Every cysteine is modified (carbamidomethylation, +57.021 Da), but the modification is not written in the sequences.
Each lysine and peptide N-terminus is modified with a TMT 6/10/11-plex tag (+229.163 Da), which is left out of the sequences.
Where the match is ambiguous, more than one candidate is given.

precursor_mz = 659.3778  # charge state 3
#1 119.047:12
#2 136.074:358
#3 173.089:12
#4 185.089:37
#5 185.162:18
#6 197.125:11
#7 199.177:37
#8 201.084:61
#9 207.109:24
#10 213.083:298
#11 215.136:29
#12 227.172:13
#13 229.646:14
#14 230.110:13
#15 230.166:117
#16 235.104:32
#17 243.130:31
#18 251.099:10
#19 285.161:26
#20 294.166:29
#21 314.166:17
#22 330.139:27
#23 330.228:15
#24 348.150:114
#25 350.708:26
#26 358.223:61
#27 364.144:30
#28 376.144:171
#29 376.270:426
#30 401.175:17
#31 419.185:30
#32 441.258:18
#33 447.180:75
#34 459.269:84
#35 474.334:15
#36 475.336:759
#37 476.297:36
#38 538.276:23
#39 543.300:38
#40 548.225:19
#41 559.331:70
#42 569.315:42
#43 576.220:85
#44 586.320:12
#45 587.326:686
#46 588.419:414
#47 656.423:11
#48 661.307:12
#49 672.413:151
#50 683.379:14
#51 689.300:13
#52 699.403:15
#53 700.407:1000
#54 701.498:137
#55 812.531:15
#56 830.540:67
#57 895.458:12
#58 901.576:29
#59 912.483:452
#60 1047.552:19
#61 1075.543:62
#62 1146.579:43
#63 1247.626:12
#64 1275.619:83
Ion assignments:
376.27: y1 +K
475.34: y2 +V
588.42: y3 +I
701.50: y4 +L
830.54: y5 +E
901.58: y6 +A
358.22: b1 +Q
459.27: b2 +T
587.33: b3 +Q
700.41: b4 +I
912.48: b6 +PD
1075.54: b7 +Y
1146.58: b8 +A
1275.62: b9 +E
812.53: y5-H2O
441.26: b2-H2O
569.32: b3-H2O
683.38: b4-NH3
895.46: b6-NH3
330.23: a1
559.33: a3
672.41: a4
1047.55: a7
1247.63: a9
173.09: int. AE-CO
185.09: int. PD-CO
199.18: int. LI-CO
201.08: int. AE
207.11: int. YA-CO
213.08: int. PD
215.14: int. EL-CO
227.17: int. LI
230.11: int. TQ
235.10: int. YA
243.13: int. EL
314.17: int. AEL
364.14: int. YAE
376.14: int. PDY
447.18: int. PDYA
576.22: int. PDYAE
689.30: int. PDYAEL
136.07: Y immonium
230.17: whole tag
Putative peptide: QTQIPDYAELIVK 99%
Modifications: only the fixed ones
Chemical formula: C85[13C]8H152N18[15N]2O26
Calculated monoisotopic mass: 1975.1396 Da
Intensity explained: 92%
Bonds covered: 11 of 12
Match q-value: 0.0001
Species: Mus musculus
Observed mass: 1975.112 Da

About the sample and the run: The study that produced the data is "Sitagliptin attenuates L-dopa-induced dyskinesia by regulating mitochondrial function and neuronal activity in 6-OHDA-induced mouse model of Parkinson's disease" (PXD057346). Species: Mus musculus. The sample: run type: fraction series; material: striatum; mixed conditions: vehicle + L-dopa and sitagliptin + L-dopa; fraction: fraction 01. Protease: trypsin. The peptide ions were fragmented by HCD; the mass spectrometer was Orbitrap Exploris 240.